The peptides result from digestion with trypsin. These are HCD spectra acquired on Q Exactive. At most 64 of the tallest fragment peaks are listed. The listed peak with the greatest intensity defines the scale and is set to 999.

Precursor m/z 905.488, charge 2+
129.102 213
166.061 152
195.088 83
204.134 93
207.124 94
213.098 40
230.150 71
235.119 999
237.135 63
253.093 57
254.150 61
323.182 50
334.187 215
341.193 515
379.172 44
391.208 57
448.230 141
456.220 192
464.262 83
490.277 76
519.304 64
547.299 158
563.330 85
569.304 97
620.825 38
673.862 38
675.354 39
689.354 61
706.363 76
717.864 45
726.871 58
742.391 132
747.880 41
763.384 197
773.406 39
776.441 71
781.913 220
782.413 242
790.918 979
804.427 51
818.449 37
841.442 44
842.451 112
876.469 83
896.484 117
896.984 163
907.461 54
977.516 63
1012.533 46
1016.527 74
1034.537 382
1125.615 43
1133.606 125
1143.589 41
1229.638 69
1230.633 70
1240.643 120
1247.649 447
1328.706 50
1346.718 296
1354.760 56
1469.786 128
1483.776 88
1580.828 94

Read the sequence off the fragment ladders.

The neutral mass is 1808.961 Da for the 2+ precursor at m/z 905.488.

y ions, from the C-terminus, starting at water plus a proton (19.018):
y2 204.134: +185.116 = perhaps G + K (order unknown)
y3 341.193: +137.059 = H
y4 456.220: +115.027 = D
y5 569.304: +113.084 = L/I
y6 706.363: +137.059 = H
y7 763.384: +57.021 = G
y8 876.469: +113.085 = L/I
y9 977.516: +101.047 = T
y10 1034.537: +57.021 = G
y11 1133.606: +99.069 = V
y12 1247.649: +114.043 = N
y13 1346.718: +99.069 = V
y14 1483.776: +137.058 = H
y15 1580.828: +97.052 = P
Interval from the last y ion to the full peptide (MH+): 229.14 = perhaps K + T (order unknown)

Beginning at a proton (1.007), read the b ions from the N-terminus:
b2 230.150: +229.143 = perhaps K + T (order unknown)
b4 464.262: +234.112 = perhaps A + Y, or F + S, or H + P (order unknown)
b5 563.330: +99.068 = V
b7 776.441: +213.111 = perhaps G + R, or N + V (order unknown)
b ion 1354.760: +578.319 = an open gap
b ion 1469.786: +115.026 = D
Subtracting water and the last b ion from MH+: 322.17 = an open gap

The steps fix <229.143>PHVNVGTLGHLDH<185.116>, where a mass stands for residues that they leave open. L = Leu or Ile.

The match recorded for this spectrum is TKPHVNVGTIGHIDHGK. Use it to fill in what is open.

Gap 229.143 -> TK (229.143)
Gap 185.116 -> GK (185.116)
The whole peptide comes to 1808.965 Da, against 1808.961 measured.

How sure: confident
Interpreted peaks:
| m/z | ion |
|---|---|
| 129.102 | y1-H2O |
| 195.088 | int. GH |
| 204.134 | y2 |
| 207.124 | int. PH-CO |
| 230.150 | b2 |
| 235.119 | int. PH |
| 237.135 | int. HV |
| 253.093 | int. DH |
| 323.182 | y3-H2O |
| 334.187 | int. PHV |
| 341.193 | y3 |
| 448.230 | int. PHVN |
| 456.220 | y4 |
| 464.262 | b4 |
| 547.299 | int. PHVNV |
| 563.330 | b5 |
| 569.304 | y5 |
| 673.862 | y13++ |
| 706.363 | y6 |
| 742.391 | y14++ |
| 763.384 | y7 |
| 776.441 | b7 |
| 781.913 | y15-H2O++ |
| 782.413 | y15-H2O++ iso1 |
| 790.918 | y15++ |
| 876.469 | y8 |
| 896.484 | parent-H2O++ |
| 896.984 | parent-NH3++ |
| 977.516 | y9 |
| 1016.527 | y10-H2O |
| 1034.537 | y10 |
| 1133.606 | y11 |
| 1229.638 | y12-H2O |
| 1230.633 | y12-NH3 |
| 1247.649 | y12 |
| 1328.706 | y13-H2O |
| 1346.718 | y13 |
| 1354.760 | b13 |
| 1469.786 | b14 |
| 1483.776 | y14 |
| 1580.828 | y15 |